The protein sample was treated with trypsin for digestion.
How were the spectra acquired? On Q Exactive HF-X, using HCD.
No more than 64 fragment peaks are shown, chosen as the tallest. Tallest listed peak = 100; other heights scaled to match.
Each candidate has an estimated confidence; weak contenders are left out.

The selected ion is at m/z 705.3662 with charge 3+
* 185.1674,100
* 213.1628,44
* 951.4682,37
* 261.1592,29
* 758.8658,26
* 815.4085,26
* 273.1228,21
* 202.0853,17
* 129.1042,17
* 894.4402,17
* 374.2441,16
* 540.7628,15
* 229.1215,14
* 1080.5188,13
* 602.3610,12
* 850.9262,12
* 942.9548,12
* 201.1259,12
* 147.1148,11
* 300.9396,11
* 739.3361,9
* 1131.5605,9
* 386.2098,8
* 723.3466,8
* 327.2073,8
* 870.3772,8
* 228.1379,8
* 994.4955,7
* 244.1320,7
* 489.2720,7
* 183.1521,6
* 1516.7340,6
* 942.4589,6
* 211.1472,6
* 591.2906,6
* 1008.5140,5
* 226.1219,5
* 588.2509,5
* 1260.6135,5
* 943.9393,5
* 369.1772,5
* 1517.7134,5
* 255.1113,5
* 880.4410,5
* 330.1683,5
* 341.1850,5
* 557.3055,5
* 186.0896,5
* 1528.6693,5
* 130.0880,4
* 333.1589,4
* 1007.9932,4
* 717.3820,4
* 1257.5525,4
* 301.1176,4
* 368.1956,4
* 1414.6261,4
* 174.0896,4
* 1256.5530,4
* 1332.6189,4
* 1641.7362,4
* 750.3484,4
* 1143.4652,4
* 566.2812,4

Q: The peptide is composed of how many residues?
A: It contains 19 residues.

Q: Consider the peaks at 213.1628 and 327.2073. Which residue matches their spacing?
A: It works out to 114.0445, which fits asparagine (N) (residue mass 114.0429).

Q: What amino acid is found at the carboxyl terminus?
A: K, lysine.

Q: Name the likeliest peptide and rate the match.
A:
1. VLNSAIANAEHNYDLDINK, probability 0.99

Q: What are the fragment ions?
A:
mz,ion
129.1042,y1-H2O
130.0880,y1-NH3
147.1148,y1
174.0896,int(NS-CO)
185.1674,a2
186.0896,int(AN)
201.1259,int(DL-CO)
202.0853,int(NS)
213.1628,b2
228.1379,int(LN)
229.1215,int(DL)
244.1320,y2-NH3
255.1113,int(NSA-H2O)
261.1592,y2
273.1228,int(NSA)
327.2073,b3
374.2441,y3
386.2098,int(LNSA)
489.2720,y4
566.2812,y9 2+
602.3610,y5
717.3820,y6
723.3466,y12 2+
750.3484,y13-NH3 2+
758.8658,y13 2+
815.4085,y14 2+
850.9262,y15 2+
894.4402,y16 2+
942.4589,y17-H2O 2+
942.9548,y17-NH3 2+
951.4682,y17 2+
994.4955,y8
1131.5605,y9
1260.6135,y10
1516.7340,y13

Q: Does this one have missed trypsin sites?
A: None were missed.

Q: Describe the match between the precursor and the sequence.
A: Taking 705.3553 as the calculated m/z, the error equals +15.5 ppm.

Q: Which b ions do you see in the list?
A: b2 and b3.

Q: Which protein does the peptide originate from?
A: Large ribosomal subunit protein uL22 (rplV, A0A1D2LCI4, Brochothrix thermosphacta), residues 54 to 72.